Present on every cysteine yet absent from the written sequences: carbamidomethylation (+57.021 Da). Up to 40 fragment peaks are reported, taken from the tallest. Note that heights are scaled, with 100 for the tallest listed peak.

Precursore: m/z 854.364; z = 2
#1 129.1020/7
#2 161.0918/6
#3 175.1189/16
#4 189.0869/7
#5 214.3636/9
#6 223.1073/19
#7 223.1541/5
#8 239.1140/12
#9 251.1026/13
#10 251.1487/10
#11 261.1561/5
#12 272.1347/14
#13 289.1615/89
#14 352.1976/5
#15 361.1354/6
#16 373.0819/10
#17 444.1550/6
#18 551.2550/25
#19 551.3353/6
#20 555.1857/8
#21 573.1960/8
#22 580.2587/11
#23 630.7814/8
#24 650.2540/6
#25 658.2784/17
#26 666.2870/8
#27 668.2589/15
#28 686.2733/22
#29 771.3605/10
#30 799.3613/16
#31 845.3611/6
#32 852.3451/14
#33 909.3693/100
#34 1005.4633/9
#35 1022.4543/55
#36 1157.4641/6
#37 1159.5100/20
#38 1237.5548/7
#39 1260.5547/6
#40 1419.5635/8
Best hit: STSGDTHLGGEDFDNR, 99%
PTMs: none
Molecular formula: C68H102N22O30
Backbone bonds with an ion: 10 of 15
Order taken from the database: S1-T2, S3-D5, G10-E11, F13-D14
Matched peaks:
#1 129.1020/7 ?
#2 161.0918/6 a2
#3 175.1189/16 y1
#4 189.0869/7 b2
#5 214.3636/9 ?
#6 223.1073/19 ?
#7 223.1541/5 internal HL-CO
#8 239.1140/12 internal TH
#9 251.1026/13 ?
#10 251.1487/10 internal HL
#11 261.1561/5 ?
#12 272.1347/14 y2-NH3
#13 289.1615/89 y2
#14 352.1976/5 internal THL
#15 361.1354/6 internal TSGD
#16 373.0819/10 ?
#17 444.1550/6 ?
#18 551.2550/25 y4
#19 551.3353/6 ?
#20 555.1857/8 ?
#21 573.1960/8 ?
#22 580.2587/11 y10 2+
#23 630.7814/8 y11 2+
#24 650.2540/6 ?
#25 658.2784/17 a7
#26 666.2870/8 y5
#27 668.2589/15 b7-H2O
#28 686.2733/22 b7
#29 771.3605/10 a8
#30 799.3613/16 b8
#31 845.3611/6 precursor-H2O 2+
#32 852.3451/14 y7
#33 909.3693/100 y8
#34 1005.4633/9 ?
#35 1022.4543/55 y9
#36 1157.4641/6 b12
#37 1159.5100/20 y10
#38 1237.5548/7 ?
#39 1260.5547/6 y11
#40 1419.5635/8 b14

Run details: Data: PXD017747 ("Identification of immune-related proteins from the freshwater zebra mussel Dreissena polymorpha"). Sampled organism(s): Dreissena polymorpha. Enzymatic digestion was performed using trypsin. The peptides were measured on Q Exactive HF.